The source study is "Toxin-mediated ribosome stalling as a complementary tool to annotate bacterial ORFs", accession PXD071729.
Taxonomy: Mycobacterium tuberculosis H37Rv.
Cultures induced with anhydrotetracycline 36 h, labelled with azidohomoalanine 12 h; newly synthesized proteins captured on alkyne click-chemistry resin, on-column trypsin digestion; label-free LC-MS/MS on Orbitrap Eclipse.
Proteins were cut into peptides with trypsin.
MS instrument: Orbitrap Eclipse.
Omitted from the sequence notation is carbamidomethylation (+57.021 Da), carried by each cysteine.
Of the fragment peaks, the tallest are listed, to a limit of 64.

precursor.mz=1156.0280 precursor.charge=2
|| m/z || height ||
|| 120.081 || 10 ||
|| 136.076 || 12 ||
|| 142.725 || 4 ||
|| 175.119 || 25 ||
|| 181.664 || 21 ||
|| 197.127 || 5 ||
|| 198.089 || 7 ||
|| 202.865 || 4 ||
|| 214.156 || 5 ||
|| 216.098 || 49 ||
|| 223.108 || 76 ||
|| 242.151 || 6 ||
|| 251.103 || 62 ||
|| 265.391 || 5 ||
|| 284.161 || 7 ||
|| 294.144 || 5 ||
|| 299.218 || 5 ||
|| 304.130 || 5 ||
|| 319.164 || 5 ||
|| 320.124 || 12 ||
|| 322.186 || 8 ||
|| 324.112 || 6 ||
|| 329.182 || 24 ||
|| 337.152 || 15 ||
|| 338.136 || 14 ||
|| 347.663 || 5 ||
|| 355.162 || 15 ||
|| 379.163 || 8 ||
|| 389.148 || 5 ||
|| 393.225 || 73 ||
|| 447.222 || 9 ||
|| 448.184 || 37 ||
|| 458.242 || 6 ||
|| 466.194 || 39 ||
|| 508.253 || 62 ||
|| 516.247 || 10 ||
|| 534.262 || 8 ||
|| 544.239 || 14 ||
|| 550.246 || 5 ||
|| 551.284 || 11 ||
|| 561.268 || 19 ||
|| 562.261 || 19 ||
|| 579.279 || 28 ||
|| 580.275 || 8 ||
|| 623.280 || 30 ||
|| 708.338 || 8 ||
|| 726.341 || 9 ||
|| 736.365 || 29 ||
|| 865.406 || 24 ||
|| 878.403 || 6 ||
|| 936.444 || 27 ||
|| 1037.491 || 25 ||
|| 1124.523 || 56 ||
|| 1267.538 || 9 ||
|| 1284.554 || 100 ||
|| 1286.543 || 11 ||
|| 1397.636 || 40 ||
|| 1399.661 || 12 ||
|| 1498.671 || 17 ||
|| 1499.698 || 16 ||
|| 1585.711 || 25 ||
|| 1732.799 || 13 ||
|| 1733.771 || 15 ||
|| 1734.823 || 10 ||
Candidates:
#1 SYSQIFSTLCSTAEIDDAFR (prob. 99%)
Calculated monoisotopic mass: 2310.0474 Da | Intensity explained: 79% | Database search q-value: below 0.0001 | Protein: Ribonucleoside-diphosphate reductase subunit beta nrdF2 (nrdF2, P9WH71) | Position in protein: 109-128 | Protein's organism: Mycobacterium tuberculosis | Order not fixed by the main ion series: S1-Y2
What each peak is:
- y1, 175.119
- y2, 322.186
- y3, 393.225
- y4, 508.253
- y5, 623.280
- y6, 736.365
- y7, 865.406
- y8, 936.444
- y9, 1037.491
- y10, 1124.523
- y11, 1284.554
- y12, 1397.636
- y13, 1498.671
- y14, 1585.711
- y15, 1732.799
- b2, 251.103
- b3, 338.136
- b4, 466.194
- b5, 579.279
- b6, 726.341
- y11-NH3, 1267.538
- b3-H2O, 320.124
- b4-H2O, 448.184
- b5-H2O, 561.268
- b6-H2O, 708.338
- a2, 223.108
- a5, 551.284
- int(SQ-H2O), 198.089
- int(QI-CO), 214.156
- int(SQ), 216.098
- int(QI), 242.151
- int(SQI), 329.182
- int(YSQ), 379.163
- imm. F, 120.081
- imm. Y, 136.076